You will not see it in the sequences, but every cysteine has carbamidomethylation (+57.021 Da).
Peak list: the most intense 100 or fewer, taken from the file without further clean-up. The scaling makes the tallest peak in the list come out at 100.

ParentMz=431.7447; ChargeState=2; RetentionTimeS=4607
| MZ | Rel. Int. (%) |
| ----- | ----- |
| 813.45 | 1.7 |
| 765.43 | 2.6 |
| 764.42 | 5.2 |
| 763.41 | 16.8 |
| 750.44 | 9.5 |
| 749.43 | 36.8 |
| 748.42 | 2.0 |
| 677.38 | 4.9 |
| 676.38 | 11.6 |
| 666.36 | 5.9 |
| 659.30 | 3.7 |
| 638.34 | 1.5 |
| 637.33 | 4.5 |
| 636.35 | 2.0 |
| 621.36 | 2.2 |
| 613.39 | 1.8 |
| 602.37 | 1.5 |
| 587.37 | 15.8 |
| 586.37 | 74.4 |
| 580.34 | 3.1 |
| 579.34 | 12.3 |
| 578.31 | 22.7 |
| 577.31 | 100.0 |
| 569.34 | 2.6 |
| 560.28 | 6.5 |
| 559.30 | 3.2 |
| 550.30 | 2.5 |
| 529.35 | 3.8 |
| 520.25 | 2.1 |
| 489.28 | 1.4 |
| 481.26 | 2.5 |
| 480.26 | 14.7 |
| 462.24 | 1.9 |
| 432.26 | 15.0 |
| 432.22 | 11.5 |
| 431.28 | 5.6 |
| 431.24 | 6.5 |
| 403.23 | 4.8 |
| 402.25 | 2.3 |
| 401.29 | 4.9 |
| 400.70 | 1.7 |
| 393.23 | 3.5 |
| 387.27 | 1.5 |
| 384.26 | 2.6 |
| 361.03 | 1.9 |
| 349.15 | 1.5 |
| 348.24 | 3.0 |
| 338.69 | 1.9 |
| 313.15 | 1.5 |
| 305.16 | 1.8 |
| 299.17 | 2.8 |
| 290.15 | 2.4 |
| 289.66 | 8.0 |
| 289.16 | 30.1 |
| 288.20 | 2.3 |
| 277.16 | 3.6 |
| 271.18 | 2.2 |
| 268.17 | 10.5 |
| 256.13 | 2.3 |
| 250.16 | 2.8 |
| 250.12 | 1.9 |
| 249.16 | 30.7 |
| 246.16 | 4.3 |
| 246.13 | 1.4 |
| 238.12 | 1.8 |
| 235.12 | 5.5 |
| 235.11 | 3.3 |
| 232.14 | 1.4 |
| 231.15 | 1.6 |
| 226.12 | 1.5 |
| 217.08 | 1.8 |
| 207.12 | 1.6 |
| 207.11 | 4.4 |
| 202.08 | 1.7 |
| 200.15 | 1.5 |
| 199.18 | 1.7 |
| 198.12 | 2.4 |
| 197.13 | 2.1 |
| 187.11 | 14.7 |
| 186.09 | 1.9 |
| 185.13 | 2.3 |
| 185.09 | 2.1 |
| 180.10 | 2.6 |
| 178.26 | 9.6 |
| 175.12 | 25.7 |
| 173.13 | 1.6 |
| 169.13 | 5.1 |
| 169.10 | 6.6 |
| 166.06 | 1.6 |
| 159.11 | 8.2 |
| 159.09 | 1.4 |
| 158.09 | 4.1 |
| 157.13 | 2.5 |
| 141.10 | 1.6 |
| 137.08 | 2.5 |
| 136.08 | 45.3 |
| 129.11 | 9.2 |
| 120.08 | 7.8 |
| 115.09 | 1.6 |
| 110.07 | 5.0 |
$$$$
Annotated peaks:
y_1 175.12
y_3 393.23
y_4 480.26
y_5 577.31
y_5^2 289.16
y_6 676.38
y_6^2 338.69
y_7 763.41
b_2 187.11
y_1-NH3 158.09
y_2-NH3 305.16
y_5-H2O 559.30
y_5-NH3 560.28
b_2-H2O 169.10
b_3-H2O 268.17
a_2 159.11
int(VP-CO) 169.13
int(PS) 185.09
int(VP) 197.13
int(PSA-H2O) 238.12
int(PSA) 256.13
F immonium 120.08
y_5^2 M+1 289.66
y_4 M+1 481.26
y_5 M+1 578.31
y_6 M+1 677.38
y_7 M+1 764.42
Possible identities:
- VSVPSAFR - confident
PTMs: none
Monoisotopic mass: 861.4709 Da
Precursor error: +4.6 ppm
Explained intensity: 43%
Bond coverage: 6 of 7
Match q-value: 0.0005
Source protein: Transcriptional regulator MraZ (mraZ, Q2K6B2)
Precursor neutral mass: 861.475 Da
Order not fixed by the main ion series: A6-F7

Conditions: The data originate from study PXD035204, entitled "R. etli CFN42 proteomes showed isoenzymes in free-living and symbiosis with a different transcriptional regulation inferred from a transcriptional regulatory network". Biological source: Rhizobium etli CFN 42. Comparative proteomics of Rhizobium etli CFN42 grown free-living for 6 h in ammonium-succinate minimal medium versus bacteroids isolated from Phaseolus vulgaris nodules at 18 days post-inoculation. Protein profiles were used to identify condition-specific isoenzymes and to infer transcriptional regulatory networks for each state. Recorded for this sample: strain: CFN42; material: bacteroids from root nodules; setting: symbiosis with Phaseolus vulgaris; time: 18 days post-inoculation. Protein digestion was performed with trypsin. Spectra were acquired by HCD fragmentation; the instrument was LTQ.